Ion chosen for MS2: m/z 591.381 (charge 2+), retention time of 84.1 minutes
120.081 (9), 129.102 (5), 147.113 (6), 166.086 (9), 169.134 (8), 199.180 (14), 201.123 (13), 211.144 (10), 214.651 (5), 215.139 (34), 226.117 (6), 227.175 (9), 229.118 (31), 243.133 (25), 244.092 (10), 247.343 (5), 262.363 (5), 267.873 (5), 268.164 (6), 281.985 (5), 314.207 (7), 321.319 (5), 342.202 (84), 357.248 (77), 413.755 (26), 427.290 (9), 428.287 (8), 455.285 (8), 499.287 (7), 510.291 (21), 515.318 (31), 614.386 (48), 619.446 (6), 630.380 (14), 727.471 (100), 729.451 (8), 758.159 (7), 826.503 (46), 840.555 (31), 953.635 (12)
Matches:
- IDLILVSAPLK (99%)
Mods: none; Chemical formula: C56H100N12O15; Bond coverage: 8 of 10; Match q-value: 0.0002; Organism: Candidatus Thiodictyon; Observed mass: 1180.747 Da; Order not shown by the fragments: I1-D2, P9-L10
Peak identities:
120.081 9 none
129.102 5 y1-H2O
147.113 6 y1
166.086 9 none
169.134 8 none
199.180 14 internal LI-CO
201.123 13 a2
211.144 10 internal PL
214.651 5 none
215.139 34 none
226.117 6 none
227.175 9 internal LI
229.118 31 b2
243.133 25 none
244.092 10 none
247.343 5 none
262.363 5 none
267.873 5 none
268.164 6 none
281.985 5 none
314.207 7 a3
321.319 5 none
342.202 84 b3
357.248 77 y3
413.755 26 none
427.290 9 a4
428.287 8 y4
455.285 8 b4
499.287 7 none
510.291 21 none
515.318 31 y5
614.386 48 y6
619.446 6 none
630.380 14 none
727.471 100 y7
729.451 8 none
758.159 7 none
826.503 46 none
840.555 31 y8
953.635 12 y9

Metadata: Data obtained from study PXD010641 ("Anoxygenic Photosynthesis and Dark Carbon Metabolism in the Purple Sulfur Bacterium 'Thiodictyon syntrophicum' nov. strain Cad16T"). Sample species: Candidatus Thiodictyon syntrophicum str. Cad16. Experimental condition: strain: Cad16T; genome: GCA_002813775.1; material: cells from in situ dialysis bag culture; medium: autotrophic Pfennig's medium II; setting: Lake Cadagno chemocline, in situ. Digestion enzyme: trypsin. The spectra come from Q Exactive, and fragmentation was by HCD.